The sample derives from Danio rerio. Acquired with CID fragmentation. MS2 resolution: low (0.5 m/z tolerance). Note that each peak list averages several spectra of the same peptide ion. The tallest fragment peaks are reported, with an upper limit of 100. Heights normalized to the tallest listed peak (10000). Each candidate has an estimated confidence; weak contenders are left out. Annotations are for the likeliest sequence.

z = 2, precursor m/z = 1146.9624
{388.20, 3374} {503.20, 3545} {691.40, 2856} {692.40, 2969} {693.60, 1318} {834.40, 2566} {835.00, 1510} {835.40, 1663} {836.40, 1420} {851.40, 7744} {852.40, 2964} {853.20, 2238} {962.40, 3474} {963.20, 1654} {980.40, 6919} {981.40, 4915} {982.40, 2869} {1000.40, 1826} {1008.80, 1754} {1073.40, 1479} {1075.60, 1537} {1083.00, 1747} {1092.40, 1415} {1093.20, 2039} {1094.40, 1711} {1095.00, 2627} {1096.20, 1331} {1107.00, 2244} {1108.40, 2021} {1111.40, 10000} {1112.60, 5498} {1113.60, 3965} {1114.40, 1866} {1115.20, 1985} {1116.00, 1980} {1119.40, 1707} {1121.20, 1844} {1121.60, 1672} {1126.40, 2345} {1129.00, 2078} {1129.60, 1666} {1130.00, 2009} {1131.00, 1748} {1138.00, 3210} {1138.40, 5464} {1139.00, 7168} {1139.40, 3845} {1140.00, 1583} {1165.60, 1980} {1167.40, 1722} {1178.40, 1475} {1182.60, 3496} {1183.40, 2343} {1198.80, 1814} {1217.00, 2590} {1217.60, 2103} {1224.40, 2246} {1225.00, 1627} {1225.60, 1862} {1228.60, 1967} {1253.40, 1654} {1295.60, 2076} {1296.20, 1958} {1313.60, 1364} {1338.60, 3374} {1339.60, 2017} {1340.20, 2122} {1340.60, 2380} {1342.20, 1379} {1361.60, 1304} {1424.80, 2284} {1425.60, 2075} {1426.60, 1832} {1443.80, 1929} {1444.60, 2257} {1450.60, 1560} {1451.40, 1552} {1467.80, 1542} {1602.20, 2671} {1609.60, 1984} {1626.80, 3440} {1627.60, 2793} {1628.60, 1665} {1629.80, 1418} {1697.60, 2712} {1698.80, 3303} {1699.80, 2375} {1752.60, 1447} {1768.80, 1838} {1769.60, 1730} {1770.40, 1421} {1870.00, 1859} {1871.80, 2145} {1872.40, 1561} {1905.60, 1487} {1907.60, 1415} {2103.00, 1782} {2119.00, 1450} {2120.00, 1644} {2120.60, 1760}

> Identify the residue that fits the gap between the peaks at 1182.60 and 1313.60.
With a residue mass of 131.04, methionine (M) matches the gap of 131.00.

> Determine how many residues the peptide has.
Peptide length = 19 residues.

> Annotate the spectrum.
388.20 = y(3); 503.20 = y(4); 691.40 = y(6); 851.40 = y(7); 980.40 = y(8); 1111.40 = y(9); 1224.40 = y(10); 1338.60 = y(11); 1626.80 = y(13); 1697.60 = y(14); 1768.80 = y(15); 1870.00 = y(16); 1182.60 = b(10); 1313.60 = b(11); 1905.60 = b(16); 2119.00 = b(18); 834.40 = y(7)-NH3; 962.40 = y(8)-H2O; 1609.60 = y(13)-NH3; 1295.60 = b(11)-H2O; 1138.40 = precursor-H2O²⁺; 852.40 = y(7) iso1; 981.40 = y(8) iso1; 1112.60 = y(9) iso1; 1183.40 = b(10) iso1; 1339.60 = y(11) iso1; 2120.00 = b(18) iso1

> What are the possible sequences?
M[Oxidation]EFTAAC[Carbamidomethyl]QNIMEC[Carbamidomethyl]GMDNVR
Estimated confidence: very strong, 99%

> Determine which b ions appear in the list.
b10, b11, b16 and b18.

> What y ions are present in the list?
y3, y4, y6, y7, y8, y9, y10, y11, y13, y14, y15 and y16.

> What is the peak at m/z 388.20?
Ion: y(3). m/z: 388.20. Corresponds to the last 3 residues (NVR), charge 1+.

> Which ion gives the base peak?
That peak, m/z 1111.40, is y(9): the last 9 residues (MECGMDNVR), charge 1+.